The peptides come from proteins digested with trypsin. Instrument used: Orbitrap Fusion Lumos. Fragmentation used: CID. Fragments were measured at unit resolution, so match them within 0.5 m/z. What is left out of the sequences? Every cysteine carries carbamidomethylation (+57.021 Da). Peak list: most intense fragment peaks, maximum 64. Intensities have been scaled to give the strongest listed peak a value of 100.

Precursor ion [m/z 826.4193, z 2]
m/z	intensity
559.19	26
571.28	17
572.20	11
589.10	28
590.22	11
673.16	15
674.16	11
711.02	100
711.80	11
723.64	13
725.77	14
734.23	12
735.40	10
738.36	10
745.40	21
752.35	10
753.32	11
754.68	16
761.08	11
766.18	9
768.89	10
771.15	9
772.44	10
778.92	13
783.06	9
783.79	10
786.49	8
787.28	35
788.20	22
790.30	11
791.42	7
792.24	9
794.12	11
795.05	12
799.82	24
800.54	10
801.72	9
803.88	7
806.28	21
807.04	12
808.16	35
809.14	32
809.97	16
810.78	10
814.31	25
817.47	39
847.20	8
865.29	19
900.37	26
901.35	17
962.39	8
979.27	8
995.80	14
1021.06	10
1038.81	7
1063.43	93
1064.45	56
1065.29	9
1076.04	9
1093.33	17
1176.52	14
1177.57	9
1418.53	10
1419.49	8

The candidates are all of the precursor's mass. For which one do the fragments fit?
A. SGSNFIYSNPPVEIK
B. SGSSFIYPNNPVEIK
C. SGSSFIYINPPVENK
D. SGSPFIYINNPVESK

Candidate D: SGSPFIYINNPVESK. Counting the matched b and y ions gives 4 for A, 3 for B, 3 for C and 15 for D.

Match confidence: 99%
Labelled peaks: 559.19 is y5 | 673.16 is y6 | 787.28 is y7 | 900.37 is y8 | 1063.43 is y9 | 1176.52 is y10 | 711.02 is y12^2+ | 589.10 is b6 | 752.35 is b7 | 865.29 is b8 | 1093.33 is b10 | 1418.53 is b13 | 571.28 is b6-H2O | 734.23 is b7-H2O | 847.20 is b8-H2O | 962.39 is b9-NH3 | 817.47 is precursor-H2O^2+ | 590.22 is b6 iso1 | 788.20 is y7 iso1 | 901.35 is y8 iso1 | 1064.45 is y9 iso1 | 1177.57 is y10 iso1 | 1419.49 is b13 iso1